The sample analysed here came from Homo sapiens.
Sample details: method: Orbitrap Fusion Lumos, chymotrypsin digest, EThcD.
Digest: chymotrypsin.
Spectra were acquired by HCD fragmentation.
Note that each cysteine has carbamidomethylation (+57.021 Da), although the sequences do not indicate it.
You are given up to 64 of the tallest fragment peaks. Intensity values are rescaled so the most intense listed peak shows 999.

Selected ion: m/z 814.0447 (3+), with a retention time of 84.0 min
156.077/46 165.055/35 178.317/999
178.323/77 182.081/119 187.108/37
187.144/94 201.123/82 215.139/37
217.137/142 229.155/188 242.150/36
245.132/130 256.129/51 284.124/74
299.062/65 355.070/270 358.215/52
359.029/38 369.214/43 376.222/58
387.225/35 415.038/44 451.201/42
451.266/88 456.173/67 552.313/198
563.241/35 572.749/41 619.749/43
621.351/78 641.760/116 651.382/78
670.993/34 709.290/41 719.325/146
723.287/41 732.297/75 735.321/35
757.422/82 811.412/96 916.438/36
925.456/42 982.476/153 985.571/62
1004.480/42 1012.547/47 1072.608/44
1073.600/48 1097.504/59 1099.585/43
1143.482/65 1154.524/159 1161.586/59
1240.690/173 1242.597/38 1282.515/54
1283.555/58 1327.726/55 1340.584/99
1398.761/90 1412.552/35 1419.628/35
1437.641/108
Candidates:
1) MLLATEEQSPGEGDGNCVTRIY, confident, 99%
Mods: only the fixed ones; Monoisotopic mass: 2439.1046 Da; Precursor error: +3.1 ppm; Matched intensity: 33%; Cleavages seen: 14 of 21; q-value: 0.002; Organism: Homo sapiens; Measured neutral mass: 2439.112 Da; Residues whose order the peaks leave open: M1-L2, A4-Q8, G11-E12, R20-I21
What each peak is: y1 at 182.081; a2 at 217.137; b2 at 245.132; PGE internal at 284.124; b3 at 358.215; y3 at 451.266; PGEGD internal at 456.173; y4 at 552.313; y5 at 651.382; y13^2 at 719.325; y6 at 811.412; b8 at 916.438; y7 at 925.456; y8 at 982.476; y9 at 1097.504; y10 at 1154.524; y12 at 1340.584; y13-18 at 1419.628; y13 at 1437.641